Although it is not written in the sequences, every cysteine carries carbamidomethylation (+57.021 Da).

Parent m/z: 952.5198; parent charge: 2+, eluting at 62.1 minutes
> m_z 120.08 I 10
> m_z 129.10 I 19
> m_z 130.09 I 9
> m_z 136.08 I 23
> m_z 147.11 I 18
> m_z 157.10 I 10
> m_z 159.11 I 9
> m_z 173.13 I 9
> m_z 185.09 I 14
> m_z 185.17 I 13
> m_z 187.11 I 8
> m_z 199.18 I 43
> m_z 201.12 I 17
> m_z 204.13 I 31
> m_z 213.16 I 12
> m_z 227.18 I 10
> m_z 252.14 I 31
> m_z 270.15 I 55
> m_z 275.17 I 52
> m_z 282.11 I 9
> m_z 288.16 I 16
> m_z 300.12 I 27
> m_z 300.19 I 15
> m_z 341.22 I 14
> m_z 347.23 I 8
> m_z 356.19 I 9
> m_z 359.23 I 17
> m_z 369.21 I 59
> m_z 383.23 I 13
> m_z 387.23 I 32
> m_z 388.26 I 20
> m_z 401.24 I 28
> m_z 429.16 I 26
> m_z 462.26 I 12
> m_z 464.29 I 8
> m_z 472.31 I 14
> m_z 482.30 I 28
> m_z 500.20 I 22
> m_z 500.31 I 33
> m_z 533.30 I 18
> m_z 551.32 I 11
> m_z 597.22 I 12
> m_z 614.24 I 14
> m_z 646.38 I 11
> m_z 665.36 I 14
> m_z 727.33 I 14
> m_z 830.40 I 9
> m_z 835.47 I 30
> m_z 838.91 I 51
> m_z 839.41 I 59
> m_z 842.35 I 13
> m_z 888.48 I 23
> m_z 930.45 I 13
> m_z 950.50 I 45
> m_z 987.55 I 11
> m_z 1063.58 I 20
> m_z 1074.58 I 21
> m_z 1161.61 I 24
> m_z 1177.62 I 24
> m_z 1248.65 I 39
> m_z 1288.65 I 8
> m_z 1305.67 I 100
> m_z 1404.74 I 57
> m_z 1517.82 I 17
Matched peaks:
- 129.10: y1-H2O+
- 130.09: y1-NH3+
- 147.11: y1+
- 157.10: int VG
- 159.11: int SV-CO
- 173.13: a2+
- 185.17: int VI-CO
- 187.11: int SV
- 201.12: b2+
- 213.16: int VI
- 270.15: b3-H2O+
- 288.16: b3+
- 300.19: int SVI
- 347.23: y3+
- 356.19: int NQL
- 359.23: a4+
- 369.21: b4-H2O+
- 387.23: b4+
- 401.24: int TSVI
- 462.26: y4+
- 472.31: a5+
- 482.30: b5-H2O+
- 500.31: b5+
- 533.30: y5+
- 646.38: y6+
- 888.48: y8+
- 987.55: y9+
- 1074.58: y10+
- 1161.61: y11+
- 1248.65: y12+
- 1288.65: y13-NH3+
- 1305.67: y13+
- 1404.74: y14+
- 1517.82: y15+
Call: VTSVIVGSSSVNQLADSLK
ID confidence: 99%
Other candidates: nothing close
Modifications: none
Theoretical neutral mass: 1903.0262 Da
Intensity explained: 53%
Backbone bonds with an ion: 15 of 18
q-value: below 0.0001
Measured neutral mass: 1903.025 Da
Order not fixed by the main ion series: V1-T2, N12-Q13, S17-L18
Probable co-eluting peptide: LIPSDEANLDGLNYIAGK, charge 2, m/z 951.99; its peaks: y2+ 204.13, b2+ 227.18, y3+ 275.17, y4+ 388.26, y5+ 551.32, y6+ 665.36, y8+ 835.47, y9+ 950.50, y10+ 1063.58, y11+ 1177.62

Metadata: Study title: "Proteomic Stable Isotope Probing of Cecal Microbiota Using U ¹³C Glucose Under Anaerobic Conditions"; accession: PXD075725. Proteomic stable isotope probing was used to identify active members of mouse cecal microbiota that assimilate carbon from glucose. Cecal microbiota were incubated anaerobically in deoxygenated M9 medium with 100% U-13C glucose, and proteins were analysed by metaproteomics to measure 13C incorporation. Experimental condition: organism: mouse cecal microbiota; treatment: 100% U-13C glucose labelling; medium: deoxygenated M9 medium with 0.3 g/L sodium thioglycolate; setting: anaerobic incubation. Protein cleavage by trypsin. The peptide ions were fragmented by HCD; the mass spectrometer was Orbitrap Fusion Lumos.